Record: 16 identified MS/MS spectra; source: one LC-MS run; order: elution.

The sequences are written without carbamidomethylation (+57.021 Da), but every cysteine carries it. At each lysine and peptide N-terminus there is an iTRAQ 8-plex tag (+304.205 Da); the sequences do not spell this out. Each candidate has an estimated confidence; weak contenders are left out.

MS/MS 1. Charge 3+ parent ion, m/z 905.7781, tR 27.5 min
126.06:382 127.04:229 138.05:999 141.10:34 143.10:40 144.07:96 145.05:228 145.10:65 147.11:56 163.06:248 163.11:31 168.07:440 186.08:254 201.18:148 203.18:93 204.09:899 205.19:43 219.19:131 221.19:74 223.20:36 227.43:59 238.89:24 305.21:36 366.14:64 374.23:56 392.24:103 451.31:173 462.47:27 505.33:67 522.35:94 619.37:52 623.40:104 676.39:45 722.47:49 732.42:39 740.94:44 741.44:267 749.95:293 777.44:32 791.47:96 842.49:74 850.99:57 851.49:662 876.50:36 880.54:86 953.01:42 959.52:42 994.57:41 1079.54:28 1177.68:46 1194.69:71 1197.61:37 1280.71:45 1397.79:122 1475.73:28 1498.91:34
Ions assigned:
138.05 ox HexNAc fragment
144.07 ox HexNAc fragment
168.07 ox HexNAc-2H2O
186.08 ox HexNAc-H2O
204.09 ox HexNAc
366.14 ox HexHexNAc
392.24 b1
451.31 y1
505.33 b2
522.35 y2
619.37 b3
623.40 y3
676.39 b4
722.47 y4
749.95 Y0++
777.44 b5
851.49 Y1++
876.50 b6
880.54 y6
994.57 y7
1498.91 Y0
Likeliest peptide: SLN[Glycan:HexNAc2Hex5]GTVTAK
Match probability: 90%
Other possibilities: none found
Calculated mass: 2714.3205 Da
Matched intensity: 60%
Cleavages seen: 8 of 8
Residues the ladder does not order: none

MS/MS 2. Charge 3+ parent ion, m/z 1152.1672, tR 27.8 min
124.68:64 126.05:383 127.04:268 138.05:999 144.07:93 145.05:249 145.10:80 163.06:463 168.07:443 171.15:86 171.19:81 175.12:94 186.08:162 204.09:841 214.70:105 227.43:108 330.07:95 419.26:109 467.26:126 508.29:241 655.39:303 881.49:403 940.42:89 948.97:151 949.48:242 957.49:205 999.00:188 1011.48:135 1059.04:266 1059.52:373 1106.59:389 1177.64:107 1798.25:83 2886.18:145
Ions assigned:
138.05 ox HexNAc fragment
144.07 ox HexNAc fragment
168.07 ox HexNAc-2H2O
175.12 y1
186.08 ox HexNAc-H2O
204.09 ox HexNAc
419.26 b1
655.39 y7
881.49 y9
957.49 Y0++
1059.04 Y1++
1106.59 y11
1177.64 y12
Likeliest peptide: N[Glycan:HexNAc2Hex7]CSAAPQPEPAAGLAR
Match probability: 90%
Other possibilities: none found
Calculated mass: 3453.5017 Da
Matched intensity: 54%
Cleavages seen: 6 of 15
From protein: Cartilage-associated protein (CRTAP, A0A452FE41)
Location: 87-102
Protein's organism: Capra hircus
Residues the ladder does not order: C2-A4, P6-Q7, P8-E9, P10-A15

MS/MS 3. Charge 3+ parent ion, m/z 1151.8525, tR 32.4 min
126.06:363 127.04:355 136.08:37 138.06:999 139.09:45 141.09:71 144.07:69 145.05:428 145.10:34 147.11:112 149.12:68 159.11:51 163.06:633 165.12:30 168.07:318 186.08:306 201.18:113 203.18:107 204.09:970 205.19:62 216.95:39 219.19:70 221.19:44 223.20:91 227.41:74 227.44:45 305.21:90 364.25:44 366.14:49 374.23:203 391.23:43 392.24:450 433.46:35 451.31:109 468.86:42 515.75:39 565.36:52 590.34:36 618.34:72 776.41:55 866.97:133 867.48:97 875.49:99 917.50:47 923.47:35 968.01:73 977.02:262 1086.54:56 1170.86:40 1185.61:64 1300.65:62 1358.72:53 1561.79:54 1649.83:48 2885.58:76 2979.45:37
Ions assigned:
136.08 immonium Y
138.06 ox HexNAc fragment
144.07 ox HexNAc fragment
168.07 ox HexNAc-2H2O
186.08 ox HexNAc-H2O
204.09 ox HexNAc
364.25 a1
366.14 ox HexHexNAc
392.24 b1
451.31 y1
565.36 y2
590.34 a3
618.34 b3
776.41 b5
875.49 Y0++
923.47 b6
977.02 Y1++
1086.54 b7
1185.61 b8
1358.72 y9
Likeliest peptide: SPEGTFYVN[Glycan:HexNAc2Hex8]K picked at isotope +1
Match probability: 90%
Other possibilities: none found
Calculated mass: 3451.5372 Da
Matched intensity: 51%
Cleavages seen: 7 of 9
From protein: Beta-hexosaminidase (HEXA, A0A8C2PIQ2)
Location: 149-158
Protein's organism: Capra hircus
Residues the ladder does not order: P2-E3, G4-T5

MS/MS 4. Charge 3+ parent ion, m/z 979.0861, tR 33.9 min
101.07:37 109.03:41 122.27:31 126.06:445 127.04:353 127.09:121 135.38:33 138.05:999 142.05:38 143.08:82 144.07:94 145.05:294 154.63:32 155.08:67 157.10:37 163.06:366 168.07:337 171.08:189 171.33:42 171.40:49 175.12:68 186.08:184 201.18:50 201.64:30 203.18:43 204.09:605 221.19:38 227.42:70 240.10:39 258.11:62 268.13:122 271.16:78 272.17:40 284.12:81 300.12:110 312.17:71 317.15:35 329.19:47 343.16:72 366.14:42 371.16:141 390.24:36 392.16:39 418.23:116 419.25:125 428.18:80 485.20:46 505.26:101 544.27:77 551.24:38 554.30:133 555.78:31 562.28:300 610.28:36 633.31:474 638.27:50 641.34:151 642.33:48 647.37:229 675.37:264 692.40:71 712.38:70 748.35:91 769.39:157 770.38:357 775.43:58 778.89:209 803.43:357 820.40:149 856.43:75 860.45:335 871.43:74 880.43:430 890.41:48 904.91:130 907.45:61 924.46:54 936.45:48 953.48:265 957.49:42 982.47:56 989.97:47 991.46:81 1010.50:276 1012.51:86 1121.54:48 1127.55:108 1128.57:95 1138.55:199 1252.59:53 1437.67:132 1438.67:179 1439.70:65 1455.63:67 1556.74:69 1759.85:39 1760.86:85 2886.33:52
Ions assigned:
101.07 immonium Q
138.05 ox HexNAc fragment
144.07 ox HexNAc fragment
168.07 ox HexNAc-2H2O
175.12 y1
186.08 ox HexNAc-H2O
204.09 ox HexNAc
258.11 int(AAD)
366.14 ox HexHexNAc
419.25 b1
633.31 y5
748.35 y6
778.89 Y0++
880.43 Y1++
890.41 y8
907.45 b6-NH3
924.46 b6
991.46 y9
1138.55 y10
1759.85 Y1
Likeliest peptide: N[Glycan:HexNAc2Hex6]FTAADWGQSR
Match probability: 90%
Other possibilities: none found
Calculated mass: 2934.2443 Da
Matched intensity: 33%
Cleavages seen: 6 of 10
Residues the ladder does not order: W7-S10

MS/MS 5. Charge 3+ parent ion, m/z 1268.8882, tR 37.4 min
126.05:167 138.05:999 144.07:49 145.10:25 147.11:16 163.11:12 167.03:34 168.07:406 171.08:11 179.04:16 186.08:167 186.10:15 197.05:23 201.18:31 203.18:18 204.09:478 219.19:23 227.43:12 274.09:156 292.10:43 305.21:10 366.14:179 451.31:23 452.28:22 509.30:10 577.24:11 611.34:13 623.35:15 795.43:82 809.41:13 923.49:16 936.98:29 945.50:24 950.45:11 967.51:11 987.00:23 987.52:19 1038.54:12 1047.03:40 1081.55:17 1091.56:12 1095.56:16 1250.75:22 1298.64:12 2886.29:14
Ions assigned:
138.05 ox HexNAc fragment
144.07 ox HexNAc fragment
168.07 ox HexNAc-2H2O
186.08 ox HexNAc-H2O
204.09 ox HexNAc
274.09 ox NeuAc-H2O
292.10 ox NeuAc
305.21 tag ion
366.14 ox HexHexNAc
451.31 y1
452.28 b1
509.30 b2
611.34 y2
623.35 b3
795.43 y4
809.41 b4
923.49 y5
945.50 Y0++
950.45 b6-NH3
967.51 b6
1047.03 Y1++
1081.55 y7
1095.56 b7
Likeliest peptide: FGN[Glycan:HexNAc4Hex5NeuAc1]WSAQPSCK picked at isotope +1
Match probability: 90%
Other possibilities: none found
Calculated mass: 3802.6486 Da
Matched intensity: 83%
Cleavages seen: 8 of 10
From protein: Beta-2-glycoprotein 1 (APOH, A0A452FXZ3)
Location: 261-271
Protein's organism: Capra hircus
Residues the ladder does not order: S5-A6, P8-S9

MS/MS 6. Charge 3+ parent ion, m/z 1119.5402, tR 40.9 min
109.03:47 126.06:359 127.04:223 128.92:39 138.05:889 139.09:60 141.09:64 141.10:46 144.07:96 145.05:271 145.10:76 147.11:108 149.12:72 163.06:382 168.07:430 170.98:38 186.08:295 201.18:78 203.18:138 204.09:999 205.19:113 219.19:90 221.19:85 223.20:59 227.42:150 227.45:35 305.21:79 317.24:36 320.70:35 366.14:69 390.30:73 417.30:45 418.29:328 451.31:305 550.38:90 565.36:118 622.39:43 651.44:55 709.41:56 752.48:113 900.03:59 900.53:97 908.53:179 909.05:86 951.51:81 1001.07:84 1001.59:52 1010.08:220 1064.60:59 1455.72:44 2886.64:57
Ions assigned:
138.05 ox HexNAc fragment
144.07 ox HexNAc fragment
168.07 ox HexNAc-2H2O
186.08 ox HexNAc-H2O
204.09 ox HexNAc
305.21 tag ion
366.14 ox HexHexNAc
390.30 a1
418.29 b1
451.31 y1
550.38 y2
565.36 b2
622.39 b3
651.44 y3
709.41 b4
752.48 y4
908.53 Y0++
951.51 b6
1010.08 Y1++
1064.60 b7
Likeliest peptide: IFGSQN[Glycan:HexNAc2Hex7]LTTVK
Match probability: 90%
Other possibilities: none found
Calculated mass: 3355.6001 Da
Matched intensity: 59%
Cleavages seen: 9 of 10
Residues the ladder does not order: Q5-N6

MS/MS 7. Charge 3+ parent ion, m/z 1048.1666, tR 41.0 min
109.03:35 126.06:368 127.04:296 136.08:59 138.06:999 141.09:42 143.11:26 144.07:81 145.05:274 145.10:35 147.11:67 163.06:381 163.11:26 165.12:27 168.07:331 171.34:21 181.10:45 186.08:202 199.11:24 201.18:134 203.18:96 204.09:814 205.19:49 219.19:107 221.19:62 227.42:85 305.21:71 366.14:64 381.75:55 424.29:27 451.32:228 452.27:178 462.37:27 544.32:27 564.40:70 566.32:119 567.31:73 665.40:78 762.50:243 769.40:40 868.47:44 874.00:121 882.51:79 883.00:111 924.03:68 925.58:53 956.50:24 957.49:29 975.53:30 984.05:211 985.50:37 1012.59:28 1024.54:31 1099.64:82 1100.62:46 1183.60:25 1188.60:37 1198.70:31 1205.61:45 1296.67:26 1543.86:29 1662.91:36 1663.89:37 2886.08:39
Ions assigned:
136.08 immonium Y
138.06 ox HexNAc fragment
144.07 ox HexNAc fragment
168.07 ox HexNAc-2H2O
186.08 ox HexNAc-H2O
204.09 ox HexNAc
305.21 tag ion
366.14 ox HexHexNAc
381.75 y4++
424.29 a1
451.32 y1
452.27 b1
564.40 y2
566.32 b2
665.40 b3
762.50 y4
882.51 Y0++
883.00 Y0++ iso1
925.58 y5
984.05 Y1++
985.50 b6-NH3
1012.59 y6
1099.64 y7
1183.60 b8-NH3
1198.70 y8
1296.67 b9-NH3
Likeliest peptide: FN[Glycan:HexNAc2Hex6]VSSYPTLK
Match probability: 90%
Other possibilities: none found
Calculated mass: 3141.4836 Da
Matched intensity: 59%
Cleavages seen: 8 of 9
Residues the ladder does not order: P7-T8

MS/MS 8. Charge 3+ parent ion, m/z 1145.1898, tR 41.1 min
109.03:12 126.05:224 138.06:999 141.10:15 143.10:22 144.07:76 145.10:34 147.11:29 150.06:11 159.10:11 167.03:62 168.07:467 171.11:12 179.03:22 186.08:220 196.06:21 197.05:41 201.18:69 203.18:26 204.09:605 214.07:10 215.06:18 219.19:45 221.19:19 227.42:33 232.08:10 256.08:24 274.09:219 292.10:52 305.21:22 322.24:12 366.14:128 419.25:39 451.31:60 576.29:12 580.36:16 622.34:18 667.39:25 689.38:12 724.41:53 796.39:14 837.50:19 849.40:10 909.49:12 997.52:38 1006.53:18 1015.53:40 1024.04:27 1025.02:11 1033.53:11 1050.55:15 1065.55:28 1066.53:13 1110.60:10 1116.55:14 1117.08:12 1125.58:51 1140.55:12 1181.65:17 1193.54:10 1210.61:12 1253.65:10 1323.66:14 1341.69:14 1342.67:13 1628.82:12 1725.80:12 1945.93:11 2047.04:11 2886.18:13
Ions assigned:
138.06 ox HexNAc fragment
144.07 ox HexNAc fragment
168.07 ox HexNAc-2H2O
171.11 int(IG)
186.08 ox HexNAc-H2O
204.09 ox HexNAc
274.09 ox NeuAc-H2O
292.10 ox NeuAc
305.21 tag ion
366.14 ox HexHexNAc
419.25 b1
451.31 y1
576.29 b3-NH3
580.36 y2
667.39 y3
689.38 b4-NH3
724.41 y4
837.50 y5
849.40 b5-NH3
997.52 y6
1024.04 Y0++
1033.53 b7-NH3
1050.55 b7
1110.60 y7
1125.58 Y1++
1181.65 y8
1193.54 b8-NH3
1323.66 b9
1341.69 y9
1628.82 y12
2047.04 Y0
Likeliest peptide: N[Glycan:HexNAc3Hex3NeuAc1]SSLCALCIGSEK
Match probability: 90%
Other possibilities: none found
Calculated mass: 3432.5619 Da
Matched intensity: 76%
Cleavages seen: 10 of 12
Residues the ladder does not order: S2-L4

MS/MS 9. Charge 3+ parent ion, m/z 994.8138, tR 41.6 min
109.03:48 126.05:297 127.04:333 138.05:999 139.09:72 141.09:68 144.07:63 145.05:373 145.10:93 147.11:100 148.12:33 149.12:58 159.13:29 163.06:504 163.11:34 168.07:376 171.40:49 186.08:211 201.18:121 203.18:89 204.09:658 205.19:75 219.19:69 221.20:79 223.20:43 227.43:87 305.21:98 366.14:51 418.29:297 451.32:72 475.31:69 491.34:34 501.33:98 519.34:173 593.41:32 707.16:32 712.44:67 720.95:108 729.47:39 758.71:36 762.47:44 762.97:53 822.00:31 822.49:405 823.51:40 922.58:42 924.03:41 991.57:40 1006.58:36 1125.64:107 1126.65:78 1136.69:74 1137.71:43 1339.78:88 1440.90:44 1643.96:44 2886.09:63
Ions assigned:
138.05 ox HexNAc fragment
144.07 ox HexNAc fragment
168.07 ox HexNAc-2H2O
186.08 ox HexNAc-H2O
204.09 ox HexNAc
366.14 ox HexHexNAc
418.29 b1
451.32 y1
491.34 a2
501.33 b2-H2O
519.34 b2
712.44 y3
720.95 Y0++
729.47 b4
822.49 Y1++
922.58 y5
924.03 Y2++
1006.58 y6-NH3
1440.90 Y0
1643.96 Y1
Likeliest peptide: LTPLFN[Glycan:HexNAc2Hex7]K picked at isotope +1
Match probability: 90%
Other possibilities: none found
Calculated mass: 2980.4247 Da
Matched intensity: 52%
Cleavages seen: 4 of 6
From protein: Cation-dependent mannose-6-phosphate receptor (M6PR, A0A8C2NCL2)
Location: 54-60
Protein's organism: Capra hircus
Residues the ladder does not order: P3-L4, F5-N6

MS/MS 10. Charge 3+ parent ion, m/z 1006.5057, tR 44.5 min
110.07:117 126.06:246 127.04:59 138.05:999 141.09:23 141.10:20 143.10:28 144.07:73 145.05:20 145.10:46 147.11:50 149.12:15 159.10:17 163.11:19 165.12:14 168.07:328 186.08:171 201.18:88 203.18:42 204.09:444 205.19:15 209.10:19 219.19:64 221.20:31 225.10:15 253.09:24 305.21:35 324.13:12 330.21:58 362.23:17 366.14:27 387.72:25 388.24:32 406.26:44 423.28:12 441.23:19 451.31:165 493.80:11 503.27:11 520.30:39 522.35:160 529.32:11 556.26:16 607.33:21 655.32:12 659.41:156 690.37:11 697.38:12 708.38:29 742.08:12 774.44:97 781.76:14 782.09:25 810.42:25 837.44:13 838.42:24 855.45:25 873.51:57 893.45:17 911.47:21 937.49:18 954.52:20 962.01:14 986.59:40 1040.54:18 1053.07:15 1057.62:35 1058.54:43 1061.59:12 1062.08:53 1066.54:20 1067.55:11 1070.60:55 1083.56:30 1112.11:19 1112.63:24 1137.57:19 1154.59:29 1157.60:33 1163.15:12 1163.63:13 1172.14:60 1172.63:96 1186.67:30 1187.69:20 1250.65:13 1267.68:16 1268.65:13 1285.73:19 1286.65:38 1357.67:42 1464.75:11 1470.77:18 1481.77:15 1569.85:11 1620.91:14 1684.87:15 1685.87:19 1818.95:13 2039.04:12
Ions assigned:
110.07 immonium H
138.05 ox HexNAc fragment
144.07 ox HexNAc fragment
168.07 ox HexNAc-2H2O
186.08 ox HexNAc-H2O
204.09 ox HexNAc
209.10 int(HA)
225.10 int(DH-CO)
253.09 int(DH)
305.21 tag ion
324.13 int(DHA)
330.21 y3++
366.14 ox HexHexNAc
387.72 y4++
406.26 b1
451.31 y1
493.80 y6++
503.27 b2-NH3
520.30 b2
522.35 y2
529.32 y7++
607.33 b3
659.41 y3
690.37 b4-H2O
708.38 b4
774.44 y4
781.76 Y1+++
782.09 Y1+++ iso1
837.44 b5-H2O
838.42 b5-NH3
855.45 b5
873.51 y5
937.49 b6-NH3
954.52 b6
986.59 y6
1057.62 y7
1066.54 b7-NH3
1070.60 Y0++
1083.56 b7
1137.57 b8-NH3
1154.59 b8
1172.14 Y1++
1172.63 Y1++ iso1
1186.67 y8
1250.65 b9-NH3
1267.68 b9
1285.73 y9
1464.75 b11-NH3
1481.77 b11
Likeliest peptide: TNSTFVEALVDHAK carrying about 876 Da of N-glycan of unsettled composition, taking the precursor as the M+1 isotope peak
Match probability: 90%
Other possibilities: none found

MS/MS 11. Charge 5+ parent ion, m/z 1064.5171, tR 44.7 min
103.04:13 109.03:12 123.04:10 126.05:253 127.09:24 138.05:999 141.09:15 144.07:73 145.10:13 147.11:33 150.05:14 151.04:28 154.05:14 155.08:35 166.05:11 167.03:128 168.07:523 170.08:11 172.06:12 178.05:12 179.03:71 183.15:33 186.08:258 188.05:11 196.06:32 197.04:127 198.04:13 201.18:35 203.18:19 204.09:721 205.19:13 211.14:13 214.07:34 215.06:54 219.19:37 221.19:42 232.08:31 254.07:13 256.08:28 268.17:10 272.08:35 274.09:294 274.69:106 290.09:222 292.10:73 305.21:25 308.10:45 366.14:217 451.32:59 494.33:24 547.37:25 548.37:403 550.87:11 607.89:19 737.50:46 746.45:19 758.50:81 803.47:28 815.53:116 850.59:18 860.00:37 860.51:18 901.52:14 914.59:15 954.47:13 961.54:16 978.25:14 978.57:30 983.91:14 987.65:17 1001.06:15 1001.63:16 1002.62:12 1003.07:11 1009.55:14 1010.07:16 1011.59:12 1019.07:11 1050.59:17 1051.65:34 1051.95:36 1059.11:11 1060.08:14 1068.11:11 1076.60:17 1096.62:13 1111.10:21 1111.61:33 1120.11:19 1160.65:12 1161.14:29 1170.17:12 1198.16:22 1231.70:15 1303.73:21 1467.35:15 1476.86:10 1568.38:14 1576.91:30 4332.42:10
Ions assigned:
127.09 int(GP-CO)
138.05 ox HexNAc fragment
144.07 ox HexNAc fragment
155.08 int(GP)
168.07 ox HexNAc-2H2O
183.15 int(PL-CO)
186.08 ox HexNAc-H2O
204.09 ox HexNAc
211.14 int(PL)
268.17 int(GPL)
274.09 ox NeuAc-H2O
274.69 y2++
292.10 ox NeuAc
305.21 tag ion
366.14 ox HexHexNAc
451.32 y1
494.33 b3++
548.37 y2
550.87 b4++
607.89 b5++
737.50 b1
746.45 b7++
758.50 y4
803.47 b8++
815.53 y5
850.59 b2
860.00 b9++
901.52 b10-H2O++
914.59 y6
983.91 Y0+++
987.65 b3
1001.63 y7
1009.55 b12-H2O++
1010.07 b12-NH3++
1059.11 b13-H2O++
1068.11 b13++
1096.62 b14++
1231.70 y9
1576.91 Y1++
Likeliest peptide: KLHINYNNLTESVGPLPK carrying about 2368 Da of N-glycan of unsettled composition, taking the precursor as the M+1 isotope peak
Match probability: 90%
Other possibilities: none found

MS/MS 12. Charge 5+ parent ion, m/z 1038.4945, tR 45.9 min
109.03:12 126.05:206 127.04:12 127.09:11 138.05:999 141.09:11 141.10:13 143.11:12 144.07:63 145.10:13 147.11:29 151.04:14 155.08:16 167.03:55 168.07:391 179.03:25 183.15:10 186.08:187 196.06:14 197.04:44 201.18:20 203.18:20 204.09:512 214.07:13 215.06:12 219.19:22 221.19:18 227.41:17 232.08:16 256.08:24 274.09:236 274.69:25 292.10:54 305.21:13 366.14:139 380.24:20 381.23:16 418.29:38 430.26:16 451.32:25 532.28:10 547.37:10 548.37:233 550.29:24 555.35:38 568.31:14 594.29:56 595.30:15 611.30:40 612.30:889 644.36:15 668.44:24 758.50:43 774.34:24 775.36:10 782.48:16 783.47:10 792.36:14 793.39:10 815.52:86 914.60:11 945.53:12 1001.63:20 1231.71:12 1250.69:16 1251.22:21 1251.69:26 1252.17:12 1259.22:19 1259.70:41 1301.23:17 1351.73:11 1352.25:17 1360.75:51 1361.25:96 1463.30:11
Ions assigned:
127.09 int(GP-CO)
138.05 ox HexNAc fragment
144.07 ox HexNAc fragment
155.08 int(GP)
168.07 ox HexNAc-2H2O
186.08 ox HexNAc-H2O
204.09 ox HexNAc
274.69 y2++
305.21 tag ion
366.14 ox HexHexNAc
418.29 b1
451.32 y1
548.37 y2
555.35 b2
668.44 b3
758.50 y4
782.48 b4
815.52 y5
914.60 y6
1001.63 y7
1231.71 y9
1259.22 Y0++
1360.75 Y1++
1361.25 Y1++ iso1
Likeliest peptide: LHINYNNLTESVGPLPK plus an N-glycan near 2670 Da; its composition is open, taking the precursor as the M+1 isotope peak
Match probability: 90%
Other possibilities: none found

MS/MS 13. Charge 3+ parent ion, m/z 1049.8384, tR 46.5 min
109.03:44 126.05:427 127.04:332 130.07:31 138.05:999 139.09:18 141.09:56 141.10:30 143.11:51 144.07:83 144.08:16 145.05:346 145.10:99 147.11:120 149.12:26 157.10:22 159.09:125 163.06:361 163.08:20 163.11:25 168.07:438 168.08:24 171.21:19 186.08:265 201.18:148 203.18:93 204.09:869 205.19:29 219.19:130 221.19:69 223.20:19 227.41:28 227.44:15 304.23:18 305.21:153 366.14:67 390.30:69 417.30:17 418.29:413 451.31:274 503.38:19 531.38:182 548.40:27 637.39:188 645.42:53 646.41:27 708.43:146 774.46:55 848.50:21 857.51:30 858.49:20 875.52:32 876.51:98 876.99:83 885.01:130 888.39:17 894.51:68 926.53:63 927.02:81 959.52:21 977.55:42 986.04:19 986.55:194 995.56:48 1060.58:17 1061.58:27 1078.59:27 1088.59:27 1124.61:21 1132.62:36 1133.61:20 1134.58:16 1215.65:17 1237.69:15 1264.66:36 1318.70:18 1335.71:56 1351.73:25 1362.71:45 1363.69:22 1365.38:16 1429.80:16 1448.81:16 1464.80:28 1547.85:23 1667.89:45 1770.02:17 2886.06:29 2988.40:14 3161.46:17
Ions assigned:
138.05 ox HexNAc fragment
144.07 ox HexNAc fragment
159.09 immonium W
168.07 ox HexNAc-2H2O
186.08 ox HexNAc-H2O
204.09 ox HexNAc
305.21 tag ion
366.14 ox HexHexNAc
390.30 a1
418.29 b1
451.31 y1
503.38 a2
531.38 b2
637.39 y2
645.42 b3
708.43 y3
774.46 b4
857.51 b5-H2O
875.52 b5
885.01 Y0++
894.51 y4
977.55 y5-H2O
986.55 Y1++
995.56 y5
1061.58 b6
1124.61 y6
1132.62 b7
1318.70 b8
1351.73 y8
Likeliest peptide: IIN[Glycan:HexNAc2Hex6]ETWAWK
Match probability: 90%
Other possibilities: none found
Calculated mass: 3146.4890 Da
Matched intensity: 58%
Cleavages seen: 8 of 8
Residues the ladder does not order: none

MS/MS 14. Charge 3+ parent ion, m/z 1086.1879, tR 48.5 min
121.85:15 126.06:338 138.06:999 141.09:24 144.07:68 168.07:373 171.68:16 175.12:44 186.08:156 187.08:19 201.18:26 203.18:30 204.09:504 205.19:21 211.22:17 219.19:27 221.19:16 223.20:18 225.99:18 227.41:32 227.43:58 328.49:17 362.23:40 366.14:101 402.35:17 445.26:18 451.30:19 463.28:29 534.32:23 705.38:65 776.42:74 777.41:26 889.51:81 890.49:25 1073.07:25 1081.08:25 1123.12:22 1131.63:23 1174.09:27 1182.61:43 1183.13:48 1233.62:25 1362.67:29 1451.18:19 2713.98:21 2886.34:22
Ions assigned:
138.06 ox HexNAc fragment
144.07 ox HexNAc fragment
168.07 ox HexNAc-2H2O
175.12 y1
186.08 ox HexNAc-H2O
204.09 ox HexNAc
362.23 b1
366.14 ox HexHexNAc
463.28 b2
534.32 b3
705.38 b5
776.42 b6
889.51 b7
1081.08 Y0++
1131.63 b9
1182.61 Y1++
Likeliest peptide: GTAGNALIEGASQLVGEN[Glycan:HexNAc3Hex3]R
Match probability: 90%
Other possibilities: none found
Calculated mass: 3255.5408 Da
Matched intensity: 72%
Cleavages seen: 8 of 18
From protein: Fibrinogen beta chain (FGB, A0A452ENA3)
Location: 380-398
Protein's organism: Capra hircus
Residues the ladder does not order: G4-N5, I8-E9, G10-N18

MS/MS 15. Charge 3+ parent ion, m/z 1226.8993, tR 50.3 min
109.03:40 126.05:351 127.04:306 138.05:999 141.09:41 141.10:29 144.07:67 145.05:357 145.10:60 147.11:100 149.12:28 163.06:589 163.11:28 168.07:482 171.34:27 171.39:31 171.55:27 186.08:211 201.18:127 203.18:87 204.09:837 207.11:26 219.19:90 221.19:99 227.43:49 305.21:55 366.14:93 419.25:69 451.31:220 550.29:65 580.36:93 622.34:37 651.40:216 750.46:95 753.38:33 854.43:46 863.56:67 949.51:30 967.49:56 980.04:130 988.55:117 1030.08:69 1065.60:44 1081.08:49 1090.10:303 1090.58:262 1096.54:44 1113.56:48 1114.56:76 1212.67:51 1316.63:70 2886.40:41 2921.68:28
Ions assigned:
138.05 ox HexNAc fragment
144.07 ox HexNAc fragment
168.07 ox HexNAc-2H2O
186.08 ox HexNAc-H2O
204.09 ox HexNAc
366.14 ox HexHexNAc
419.25 b1
451.31 y1
550.29 b2
580.36 y2
651.40 y3
750.46 y4
863.56 y5
988.55 Y0++
1065.60 y7
1090.10 Y1++
1096.54 b7-NH3
1113.56 b7
1212.67 y8
Likeliest peptide: N[Glycan:HexNAc2Hex8]MTLFSDLVAEK
Match probability: 90%
Other possibilities: none found
Calculated mass: 3677.6723 Da
Matched intensity: 54%
Cleavages seen: 9 of 11
From protein: Collagen type VI alpha 2 chain (COL6A2, A0A8C2P5N3)
Location: 858-869
Protein's organism: Capra hircus
Residues the ladder does not order: T3-L4, S6-D7

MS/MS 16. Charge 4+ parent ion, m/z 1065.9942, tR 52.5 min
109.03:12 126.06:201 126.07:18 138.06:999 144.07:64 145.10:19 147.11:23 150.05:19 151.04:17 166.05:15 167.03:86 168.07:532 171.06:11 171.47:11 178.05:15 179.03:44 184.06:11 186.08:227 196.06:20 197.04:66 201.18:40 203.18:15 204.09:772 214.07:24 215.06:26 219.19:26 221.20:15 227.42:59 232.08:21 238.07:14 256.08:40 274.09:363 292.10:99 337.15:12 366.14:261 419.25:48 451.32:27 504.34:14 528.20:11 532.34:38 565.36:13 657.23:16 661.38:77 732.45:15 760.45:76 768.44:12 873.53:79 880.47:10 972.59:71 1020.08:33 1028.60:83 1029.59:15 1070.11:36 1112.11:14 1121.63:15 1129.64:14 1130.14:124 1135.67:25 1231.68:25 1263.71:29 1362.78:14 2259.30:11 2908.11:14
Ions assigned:
138.06 ox HexNAc fragment
144.07 ox HexNAc fragment
168.07 ox HexNAc-2H2O
186.08 ox HexNAc-H2O
204.09 ox HexNAc
274.09 ox NeuAc-H2O
292.10 ox NeuAc
366.14 ox HexHexNAc
419.25 b1
451.32 y1
504.34 a2
532.34 b2
565.36 y2
657.23 ox HexHexNAcNeuAc
661.38 b3
732.45 a4
760.45 b4
873.53 b5
972.59 b6
1028.60 Y0++
1130.14 Y1++
1135.67 b7
1231.68 Y2++
1263.71 b8
1362.78 b9
Likeliest peptide: NLEVIVYQVEN[Glycan:HexNAc4Hex5NeuAc2]K
Match probability: 90%
Other possibilities: none found
Calculated mass: 4259.9550 Da
Matched intensity: 79%
Cleavages seen: 11 of 11
Residues the ladder does not order: none

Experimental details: Species of origin: Capra hircus. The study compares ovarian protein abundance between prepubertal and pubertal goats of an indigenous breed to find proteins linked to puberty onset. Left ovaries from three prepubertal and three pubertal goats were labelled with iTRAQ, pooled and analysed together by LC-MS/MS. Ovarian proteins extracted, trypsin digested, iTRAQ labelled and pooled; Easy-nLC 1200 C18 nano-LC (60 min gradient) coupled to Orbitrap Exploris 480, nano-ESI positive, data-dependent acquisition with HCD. The sample: strain: Anhui white goat; material: ovary; itraq mix: prepubertal and pubertal ovaries. The proteins underwent trypsin digestion.